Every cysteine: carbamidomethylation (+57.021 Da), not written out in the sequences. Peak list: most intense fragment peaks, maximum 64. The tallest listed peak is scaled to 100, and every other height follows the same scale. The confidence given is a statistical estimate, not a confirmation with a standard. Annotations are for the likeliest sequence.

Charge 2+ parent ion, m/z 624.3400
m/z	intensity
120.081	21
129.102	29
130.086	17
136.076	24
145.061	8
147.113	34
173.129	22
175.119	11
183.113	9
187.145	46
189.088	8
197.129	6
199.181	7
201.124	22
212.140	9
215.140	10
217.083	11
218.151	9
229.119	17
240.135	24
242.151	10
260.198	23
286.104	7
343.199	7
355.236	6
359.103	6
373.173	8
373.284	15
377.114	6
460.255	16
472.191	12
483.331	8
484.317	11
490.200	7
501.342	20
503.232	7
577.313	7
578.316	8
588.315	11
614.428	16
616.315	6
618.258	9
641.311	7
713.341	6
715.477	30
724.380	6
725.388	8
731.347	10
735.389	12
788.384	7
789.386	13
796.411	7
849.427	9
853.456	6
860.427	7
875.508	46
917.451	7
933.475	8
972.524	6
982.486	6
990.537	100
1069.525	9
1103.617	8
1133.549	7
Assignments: y1 = 147.113; y2 = 260.198; y3 = 373.284; y4 = 501.342; y5 = 614.428; y6 = 715.477; y7 = 875.508; y8 = 990.537; y9 = 1103.617; b2 = 145.061; b4 = 373.173; y1-H2O = 129.102; y1-NH3 = 130.086; y4-H2O = 483.331; y4-NH3 = 484.317; y8-H2O = 972.524; b3-H2O = 240.135; internal-SI-CO = 173.129; internal-SI-H2O = 183.113; internal-TL-CO = 187.145; internal-TL-H2O = 197.129; internal-SI = 201.124; internal-TL = 215.140; internal-ID = 229.119; internal-LQ = 242.151; internal-TLQ = 343.199; internal-LQI = 355.236; internal-DCT-H2O = 359.103; internal-DCT = 377.114; internal-IDCT = 490.200; internal-CTLQ = 503.232
Top candidate: GSIDCTLQIIK (75%) / GSIDCTIQILK (25%)
These differ only by I and L, which have the same mass.
Observed mass: 1246.665 Da

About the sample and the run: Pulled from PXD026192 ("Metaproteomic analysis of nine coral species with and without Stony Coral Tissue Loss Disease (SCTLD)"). Sample conditions: organism: Colpophyllia natans; material: coral nubbin (tissue with skeleton). The protease used was trypsin. For these measurements the instrument was Orbitrap Fusion Lumos.